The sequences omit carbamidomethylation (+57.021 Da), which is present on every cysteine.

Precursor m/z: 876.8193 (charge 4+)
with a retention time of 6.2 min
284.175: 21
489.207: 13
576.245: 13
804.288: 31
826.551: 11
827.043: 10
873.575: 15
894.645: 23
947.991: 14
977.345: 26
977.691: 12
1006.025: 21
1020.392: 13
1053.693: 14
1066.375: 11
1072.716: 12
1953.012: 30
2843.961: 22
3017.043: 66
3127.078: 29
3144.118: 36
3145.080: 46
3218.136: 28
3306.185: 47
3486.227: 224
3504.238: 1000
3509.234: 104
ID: AMSAQSSCSCGGQCDKENCDCDGKCDHDHK
Confidence in the match: 0.60
Measured neutral mass: 3503.248 Da
Peak labels:
284.175: 21 y2
489.207: 13 b5
576.245: 13 b6
804.288: 31 ?
826.551: 11 ?
827.043: 10 ?
873.575: 15 ?
894.645: 23 y22^3
947.991: 14 y23^3
977.345: 26 ?
977.691: 12 ?
1006.025: 21 y25^3
1020.392: 13 ?
1053.693: 14 ?
1066.375: 11 ?
1072.716: 12 ?
1953.012: 30 ?
2843.961: 22 ?
3017.043: 66 ?
3127.078: 29 y26-NH3
3144.118: 36 y26
3145.080: 46 ?
3218.136: 28 ?
3306.185: 47 ?
3486.227: 224 ?
3504.238: 1000 parent
3509.234: 104 ?

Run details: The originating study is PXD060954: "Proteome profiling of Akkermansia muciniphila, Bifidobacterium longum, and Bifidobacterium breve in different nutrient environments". Organism of origin: Akkermansia muciniphila ATCC BAA-835. Recorded for this sample: strain: ATCC BAA-835; treatment: monoculture; medium: BHI base medium; material: cell pellet; time: 24 h. Protein digestion was performed with trypsin. Acquisition was done on timsTOF Pro.